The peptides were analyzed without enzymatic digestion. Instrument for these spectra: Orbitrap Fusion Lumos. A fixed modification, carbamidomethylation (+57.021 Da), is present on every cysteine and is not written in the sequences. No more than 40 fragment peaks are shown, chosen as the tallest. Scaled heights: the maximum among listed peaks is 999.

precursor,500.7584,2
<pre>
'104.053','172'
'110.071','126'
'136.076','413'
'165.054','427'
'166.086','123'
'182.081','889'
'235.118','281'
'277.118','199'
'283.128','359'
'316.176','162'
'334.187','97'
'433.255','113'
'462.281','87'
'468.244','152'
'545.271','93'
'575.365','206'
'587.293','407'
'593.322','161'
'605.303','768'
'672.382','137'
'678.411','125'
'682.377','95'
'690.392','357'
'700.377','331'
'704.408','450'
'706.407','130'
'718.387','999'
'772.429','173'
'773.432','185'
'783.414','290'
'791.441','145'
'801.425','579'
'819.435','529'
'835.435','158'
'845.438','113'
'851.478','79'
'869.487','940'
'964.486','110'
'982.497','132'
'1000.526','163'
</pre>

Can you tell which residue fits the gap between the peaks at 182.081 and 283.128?
The gap comes to 101.047. The residue that fits is threonine (T), residue mass 101.048.

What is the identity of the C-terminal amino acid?
That is tyrosine (Y).

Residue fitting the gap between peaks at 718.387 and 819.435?
The gap is 101.048, which matches threonine (T), residue mass 101.048.

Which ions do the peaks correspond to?
y1 at 182.08 | y2 at 283.13 | b2 at 235.12 | b3 at 334.19 | b4 at 433.26 | b6 at 605.30 | b7 at 718.39 | b8 at 819.44 | y8-H2O at 845.44 | b3-H2O at 316.18 | b6-H2O at 587.29 | b7-H2O at 700.38 | b8-H2O at 801.43 | a7 at 690.39 | a8 at 791.44 | int. PVVGD at 468.24 | Imm-H at 110.07 | Imm-Y at 136.08

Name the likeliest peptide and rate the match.
HPVVGDLTY - almost certain, 99%

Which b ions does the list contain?
b2, b3, b4, b6, b7 and b8.